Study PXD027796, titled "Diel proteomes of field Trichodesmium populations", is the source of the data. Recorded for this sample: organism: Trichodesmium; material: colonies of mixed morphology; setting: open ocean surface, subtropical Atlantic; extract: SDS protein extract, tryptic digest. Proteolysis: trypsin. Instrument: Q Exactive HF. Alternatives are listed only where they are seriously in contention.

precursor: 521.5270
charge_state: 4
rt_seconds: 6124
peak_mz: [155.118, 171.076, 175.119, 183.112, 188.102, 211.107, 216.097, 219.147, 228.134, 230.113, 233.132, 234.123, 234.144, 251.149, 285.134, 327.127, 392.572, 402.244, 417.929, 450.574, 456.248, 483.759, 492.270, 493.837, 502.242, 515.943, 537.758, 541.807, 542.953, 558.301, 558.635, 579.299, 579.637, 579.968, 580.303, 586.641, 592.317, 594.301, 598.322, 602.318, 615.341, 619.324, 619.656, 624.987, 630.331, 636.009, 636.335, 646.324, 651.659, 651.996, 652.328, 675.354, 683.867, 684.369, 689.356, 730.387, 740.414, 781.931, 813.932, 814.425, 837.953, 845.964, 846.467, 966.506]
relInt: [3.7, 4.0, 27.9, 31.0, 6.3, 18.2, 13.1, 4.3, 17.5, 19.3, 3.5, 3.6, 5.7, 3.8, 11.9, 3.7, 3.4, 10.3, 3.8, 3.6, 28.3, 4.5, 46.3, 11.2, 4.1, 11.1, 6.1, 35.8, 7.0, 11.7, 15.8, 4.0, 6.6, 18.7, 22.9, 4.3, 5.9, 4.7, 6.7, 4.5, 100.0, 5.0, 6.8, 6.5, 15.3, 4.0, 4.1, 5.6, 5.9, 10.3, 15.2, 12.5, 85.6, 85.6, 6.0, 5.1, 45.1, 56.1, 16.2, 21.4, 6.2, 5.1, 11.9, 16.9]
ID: LNTQM[Oxidation]IHFVPRDNVVQR 99%
PTMs: oxidation on M5 | Formula: C90H147N29O26S | Calculated mass: 2082.0793 Da | Precursor mass error: -0.2 ppm | Intensity explained: 69% | Cleavages seen: 11 of 16 | Precursor neutral mass: 2082.079 Da | Residues the ladder does not order: L1-N2, T3-Q4, P10-R11, D12-V14
Fragment ions: {"y1": 175.119, "int. NT-CO": 188.102, "b2-NH3": 211.107, "int. NT": 216.097, "b2": 228.134, "int. TQ": 230.113, "int. IH": 251.149, "int. HF": 285.134, "y3": 402.244, "y11+++": 456.248, "y8-NH3++": 483.759, "y8++": 492.270, "y9++": 541.807, "y13+++": 542.953, "b15+++": 594.301, "y5-NH3": 598.322, "y10++": 615.341, "y15+++": 619.324, "y15+++ iso1": 619.656, "y11-NH3++": 675.354, "y11++": 683.867, "y11++ iso1": 684.369, "y6": 730.387, "y12++": 740.414, "y13-CH4SO++": 781.931, "y13++": 813.932, "y8-NH3": 966.506}